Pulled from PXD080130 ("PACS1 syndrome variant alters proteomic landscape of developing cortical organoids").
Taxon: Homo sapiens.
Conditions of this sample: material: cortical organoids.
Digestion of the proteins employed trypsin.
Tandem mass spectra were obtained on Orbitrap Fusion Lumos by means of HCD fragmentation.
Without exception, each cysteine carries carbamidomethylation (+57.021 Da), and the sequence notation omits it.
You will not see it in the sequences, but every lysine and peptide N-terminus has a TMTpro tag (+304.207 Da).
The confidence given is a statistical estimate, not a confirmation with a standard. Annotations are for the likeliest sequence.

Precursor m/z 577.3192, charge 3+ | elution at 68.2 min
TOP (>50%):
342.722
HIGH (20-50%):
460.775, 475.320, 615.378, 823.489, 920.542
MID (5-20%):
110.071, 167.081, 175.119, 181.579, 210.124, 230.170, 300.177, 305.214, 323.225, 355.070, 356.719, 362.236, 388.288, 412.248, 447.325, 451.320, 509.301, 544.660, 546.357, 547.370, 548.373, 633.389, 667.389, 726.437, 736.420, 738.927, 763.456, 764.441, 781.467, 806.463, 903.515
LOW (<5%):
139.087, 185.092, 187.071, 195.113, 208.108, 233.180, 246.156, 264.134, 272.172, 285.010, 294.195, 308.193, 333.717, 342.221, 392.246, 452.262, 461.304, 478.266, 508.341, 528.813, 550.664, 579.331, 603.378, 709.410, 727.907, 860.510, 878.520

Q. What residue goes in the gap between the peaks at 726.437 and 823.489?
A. Difference 97.052, in line with proline (P) (residue mass 97.053).

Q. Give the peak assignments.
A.
175.119,y1
272.172,y2
726.437,y7
823.489,y8
412.248,y8(2+)
920.542,y9
460.775,y9(2+)
509.301,y10(2+)
362.236,b1
475.320,b2
546.357,b3
709.410,y7-NH3
806.463,y8-NH3
903.515,y9-NH3
452.262,y9-NH3(2+)
579.331,y12-H3PO4(2+)
615.378,b4-H3PO4
447.325,a2
544.660,precursor-H3PO4(3+)
195.113,int PP
305.214,intact tag

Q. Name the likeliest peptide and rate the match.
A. GLAS(+79.97)PPPGGALRPR
Confidence in the match: confident, 99%
Other candidates: none

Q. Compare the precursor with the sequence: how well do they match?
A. m/z (calc) = 577.3193; error = -0.2 ppm.

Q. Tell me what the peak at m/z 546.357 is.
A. m/z 546.357 is due to b3, that is, the first 3 residues (GLA), charge 1+.

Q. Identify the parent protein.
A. Proline-rich transmembrane protein 3 (PRRT3, Q5FWE3), residues 838 to 851.

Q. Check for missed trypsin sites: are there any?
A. Count: 0.